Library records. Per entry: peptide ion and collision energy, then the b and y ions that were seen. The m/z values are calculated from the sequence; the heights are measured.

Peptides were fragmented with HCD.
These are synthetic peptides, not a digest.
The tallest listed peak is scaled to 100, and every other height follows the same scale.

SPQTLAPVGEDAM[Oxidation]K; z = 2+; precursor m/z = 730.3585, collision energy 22
147.113/1.0 (y(1))
185.092/2.0 (b(2))
313.151/2.0 (b(3))
414.198/14.0 (b(4))
480.212/5.0 (y(4))
527.282/36.0 (b(5))
598.320/61.0 (b(6))
638.316/13.0 (y(12)(2+))
666.276/9.0 (y(6))
686.842/7.0 (y(13)(2+))
794.441/2.0 (b(8))
862.398/100.0 (y(8))
933.435/78.0 (y(9))
1046.519/21.0 (y(10))
1147.566/15.0 (y(11))
1275.625/2.0 (y(12))

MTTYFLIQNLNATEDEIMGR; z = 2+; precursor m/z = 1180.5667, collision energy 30
175.119/15.0 (y(1))
232.140/33.0 (y(2))
233.095/7.0 (b(2))
334.143/14.0 (b(3))
363.181/44.0 (y(3))
476.265/36.0 (y(4))
497.206/13.0 (b(4))
605.308/59.0 (y(5))
644.275/15.0 (b(5))
720.334/34.0 (y(6))
757.359/22.0 (b(6))
849.377/27.0 (y(7))
950.425/63.0 (y(8))
1021.462/52.0 (y(9))
1135.505/91.0 (y(10))
1248.589/45.0 (y(11))
1362.632/97.0 (y(12))
1490.690/100.0 (y(13))
1603.774/62.0 (y(14))
1716.859/21.0 (y(15))

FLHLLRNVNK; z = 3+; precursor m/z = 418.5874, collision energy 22
147.113/4.0 (y(1))
261.160/10.0 (b(2))
372.230/3.0 (y(6)(2+))
390.748/1.0 (b(6)(2+))
398.219/5.0 (b(3))
428.772/13.0 (y(7)(2+))
497.301/100.0 (y(8)(2+))
553.843/19.0 (y(9)(2+))
743.452/3.0 (y(6))
856.536/2.0 (y(7))

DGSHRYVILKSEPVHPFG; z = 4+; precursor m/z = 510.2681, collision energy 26
173.056/5.3 (b(2))
223.108/21.1 (y(2))
320.160/100.0 (y(3))
327.174/26.3 (y(6)(2+))
358.659/10.5 (b(6)(2+))
408.193/26.3 (b(7)(2+))
462.577/21.1 (b(12)(3+))
464.735/26.3 (b(8)(2+))
494.928/5.3 (b(13)(3+))
521.277/21.1 (b(9)(2+))
547.975/10.5 (y(14)(3+))
573.637/79.0 (b(15)(3+))
585.325/15.8 (b(10)(2+))
593.662/15.8 (y(15)(3+))
612.343/15.8 (y(11)(2+))
622.672/15.8 (y(16)(3+))
628.841/10.5 (b(11)(2+))
653.341/47.4 (y(6))
661.877/5.3 (y(12)(2+))
693.362/10.5 (b(12)(2+))
791.423/47.4 (b(14)(2+))
815.379/5.3 (b(7))
928.464/10.5 (b(8))
1041.548/5.3 (b(9))

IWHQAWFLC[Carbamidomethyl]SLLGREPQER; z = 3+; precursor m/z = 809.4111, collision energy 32
175.119/14.3 (y(1))
300.171/7.7 (b(2))
436.223/1.1 (y(7)(2+))
437.230/36.3 (b(3))
529.273/13.2 (y(4))
565.288/12.1 (b(4))
636.325/6.6 (b(5))
672.838/5.5 (y(11)(2+))
729.380/9.9 (y(12)(2+))
802.914/20.9 (y(13)(2+))
822.405/3.3 (b(6))
895.954/43.9 (y(14)(2+))
931.473/87.9 (y(15)(2+))
969.473/1.1 (b(7))
995.502/100.0 (y(16)(2+))
1064.031/45.0 (y(17)(2+))
1157.071/3.3 (y(18)(2+))

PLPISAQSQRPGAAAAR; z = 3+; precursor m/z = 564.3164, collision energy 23
211.144/25.5 (b(2))
492.770/2.1 (y(10)(2+))
556.800/2.1 (y(11)(2+))
592.318/3.2 (y(12)(2+))
635.834/17.0 (y(13)(2+))
692.376/4.3 (y(14)(2+))
740.903/100.0 (y(15)(2+))
797.445/1.1 (y(16)(2+))

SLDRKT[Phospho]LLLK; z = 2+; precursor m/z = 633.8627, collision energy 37
147.113/100.0 (y(1))
201.123/15.0 (b(2))
260.197/100.0 (y(2))
316.150/5.0 (b(3))
373.281/20.0 (y(3))
391.184/5.0 (b(6)(2+))
447.726/5.0 (b(7)(2+))
472.251/17.0 (b(4))
476.291/6.0 (y(7)(2+))
486.365/18.0 (y(4))
504.268/4.0 (b(8)(2+))
600.346/87.0 (b(5))
795.474/7.0 (y(6))
894.444/5.0 (b(7))
1007.529/10.0 (b(8))
1120.613/3.0 (b(9))

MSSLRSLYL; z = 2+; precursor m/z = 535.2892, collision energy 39
132.102/26.0 (y(1))
219.080/11.0 (b(2))
288.152/1.0 (b(5)(2+))
295.165/20.0 (y(2))
306.112/2.0 (b(3))
575.297/15.0 (b(5))
651.382/12.0 (y(5))
662.329/31.0 (b(6))
764.466/12.0 (y(6))
775.413/36.0 (b(7))
851.499/61.0 (y(7))
938.531/100.0 (y(8))

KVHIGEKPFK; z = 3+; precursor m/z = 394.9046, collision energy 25
147.113/22.0 (y(1))
183.118/2.0 (b(3)(2+))
196.121/3.0 (y(3)(2+))
228.171/3.0 (b(2))
239.660/2.0 (b(4)(2+))
260.168/2.0 (y(4)(2+))
268.171/3.0 (b(5)(2+))
294.181/7.0 (y(2))
332.692/3.0 (b(6)(2+))
353.200/11.0 (y(6)(2+))
365.230/36.0 (b(3))
391.234/50.0 (y(3))
396.740/6.0 (b(7)(2+))
409.742/24.0 (y(7)(2+))
445.266/3.0 (b(8)(2+))
478.272/73.0 (y(8)(2+))
478.314/6.0 (b(4))
518.801/20.0 (b(9)(2+))
519.329/6.0 (y(4))
527.806/100.0 (y(9)(2+))
535.335/1.0 (b(5))
648.372/10.0 (y(5))
664.378/8.0 (b(6))
705.393/56.0 (y(6))
792.473/3.0 (b(7))
818.477/26.0 (y(7))

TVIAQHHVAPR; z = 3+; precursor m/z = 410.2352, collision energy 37
175.119/19.0 (y(1))
201.123/23.0 (b(2))
272.172/23.0 (y(2))
290.172/35.0 (y(5)(2+))
343.209/43.0 (y(3))
358.701/35.0 (y(6)(2+))
422.730/2.0 (y(7)(2+))
442.277/72.0 (y(4))
458.249/21.0 (y(8)(2+))
514.791/8.0 (y(9)(2+))
579.336/100.0 (y(5))
716.395/37.0 (y(6))
844.454/10.0 (y(7))
915.491/7.0 (y(8))